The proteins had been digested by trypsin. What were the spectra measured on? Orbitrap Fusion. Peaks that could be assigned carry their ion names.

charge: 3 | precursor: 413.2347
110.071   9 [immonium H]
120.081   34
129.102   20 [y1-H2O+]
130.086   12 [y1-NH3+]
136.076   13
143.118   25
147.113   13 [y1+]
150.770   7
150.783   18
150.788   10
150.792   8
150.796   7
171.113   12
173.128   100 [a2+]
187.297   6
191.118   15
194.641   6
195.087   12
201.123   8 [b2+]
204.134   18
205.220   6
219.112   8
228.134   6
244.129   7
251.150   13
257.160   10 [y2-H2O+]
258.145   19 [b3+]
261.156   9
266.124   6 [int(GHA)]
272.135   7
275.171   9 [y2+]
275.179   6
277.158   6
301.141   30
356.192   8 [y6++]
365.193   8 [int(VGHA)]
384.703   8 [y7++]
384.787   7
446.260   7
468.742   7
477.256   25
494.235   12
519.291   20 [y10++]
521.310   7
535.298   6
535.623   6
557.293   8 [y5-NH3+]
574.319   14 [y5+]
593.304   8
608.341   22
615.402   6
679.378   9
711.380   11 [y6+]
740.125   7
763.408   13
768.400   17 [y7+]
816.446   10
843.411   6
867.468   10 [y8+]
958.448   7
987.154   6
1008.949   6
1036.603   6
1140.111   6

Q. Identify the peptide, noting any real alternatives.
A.
#1 SIGLVGHALDQK	99%

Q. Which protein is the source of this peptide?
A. ATP citrate synthase (CHLRE_02g088600v5, A0A2K3E135), residues 579 to 590.

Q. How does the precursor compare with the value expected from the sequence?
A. The error is -0.3 ppm relative to the theoretical m/z of 413.2348.

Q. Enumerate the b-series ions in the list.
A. b2 and b3.